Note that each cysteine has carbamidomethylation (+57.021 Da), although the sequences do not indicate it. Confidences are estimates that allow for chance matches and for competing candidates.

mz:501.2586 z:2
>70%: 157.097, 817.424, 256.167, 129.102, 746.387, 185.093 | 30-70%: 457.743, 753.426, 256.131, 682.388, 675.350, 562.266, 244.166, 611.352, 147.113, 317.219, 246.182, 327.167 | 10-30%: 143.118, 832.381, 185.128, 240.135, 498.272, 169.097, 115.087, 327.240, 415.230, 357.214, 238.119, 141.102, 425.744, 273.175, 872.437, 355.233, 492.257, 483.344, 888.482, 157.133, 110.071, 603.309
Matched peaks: {"y1": 147.113, "y2": 244.166, "y4": 415.230, "y5": 562.266, "y6": 675.350, "y7": 746.387, "y8": 817.424, "y9²⁺": 457.743, "b2": 185.093, "b3": 256.131, "b4": 327.167, "y1-H2O": 129.102, "y6-CH4SO": 611.352, "y7-CH4SO": 682.388, "y8-CH4SO": 753.426, "y9-CH4SO²⁺": 425.744, "b3-H2O": 238.119, "a2": 157.097, "precursor-H2O²⁺": 492.257, "PA-CO internal": 141.102, "AI-CO internal": 157.133, "PA internal": 169.097, "AI internal": 185.128, "PAA internal": 240.135, "AAI internal": 256.167}
Proposed peptides:
1) SPAAIM[Oxidation]GNPK, 99%
PTMs: oxidation on M6
Molecular formula: C42H72N12O14S
Calculated monoisotopic mass: 1000.5012 Da
Precursor mass error: +1.5 ppm
Cleavages seen: 8 of 9
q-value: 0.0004
Precursor neutral mass: 1000.503 Da
Peptide ends: one end was not made by the enzyme
Order taken from the database: G7-N8

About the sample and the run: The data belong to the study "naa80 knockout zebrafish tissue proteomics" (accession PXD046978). Biological source: Danio rerio. Tissue lysis in NP-40 buffer, reduction/alkylation, protein aggregation capture on magnetic beads, trypsin/LysC digestion, C18 desalting; nanoLC 50 cm C18, 195 min gradient, Orbitrap Exploris 480 DDA Top15 HCD. Experimental condition: material: gut; genotype: wild type. Proteins were cut into peptides with trypsin. Tandem mass spectra were obtained on Orbitrap Exploris 480 by means of HCD fragmentation.